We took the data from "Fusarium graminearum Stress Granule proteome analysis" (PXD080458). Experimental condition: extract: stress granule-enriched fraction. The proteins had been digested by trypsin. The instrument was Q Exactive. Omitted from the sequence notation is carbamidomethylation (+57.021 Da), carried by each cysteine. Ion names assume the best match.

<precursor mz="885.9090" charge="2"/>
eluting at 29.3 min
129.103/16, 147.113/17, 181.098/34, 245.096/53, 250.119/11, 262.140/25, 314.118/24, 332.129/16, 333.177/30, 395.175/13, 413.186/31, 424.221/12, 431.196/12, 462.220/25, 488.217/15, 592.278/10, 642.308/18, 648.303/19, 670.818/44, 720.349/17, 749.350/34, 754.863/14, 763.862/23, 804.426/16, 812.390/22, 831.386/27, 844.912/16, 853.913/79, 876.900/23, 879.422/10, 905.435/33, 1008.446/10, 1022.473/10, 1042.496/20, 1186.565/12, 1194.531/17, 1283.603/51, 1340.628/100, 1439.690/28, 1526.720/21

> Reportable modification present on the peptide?
Yes, it has oxidation on M1.

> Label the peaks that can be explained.
147.113 [y1 +K], 262.140 [y2 +D], 333.177 [y3 +A], 462.220 [y4 +E], 648.303 [y5 +W], 749.350 [y6 +T], 905.435 [y8 +GV], 1042.496 [y9 +H], 1283.603 [y12 +PGS], 642.308 [y12²⁺], 1340.628 [y13 +G], 670.818 [y13²⁺], 1439.690 [y14 +V], 720.349 [y14²⁺], 1526.720 [y15 +S], 763.862 [y15²⁺], 812.390 [y16²⁺ +P], 245.096 [b2 +M[Oxidation]P], 332.129 [b3 +S], 431.196 [b4 +V], 488.217 [b5 +G], 1022.473 [b11], 129.103 [y1-H2O], 831.386 [y7-NH3], 754.863 [y15-H2O²⁺], 181.098 [b2-CH4SO], 314.118 [b3-H2O], 413.186 [b4-H2O], 424.221 [b5-CH4SO], 853.913 [precursor-CH4SO²⁺], 876.900 [precursor-H2O²⁺]

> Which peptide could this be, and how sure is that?
M[Oxidation]PSVGPGSHGVTWEADK, 99%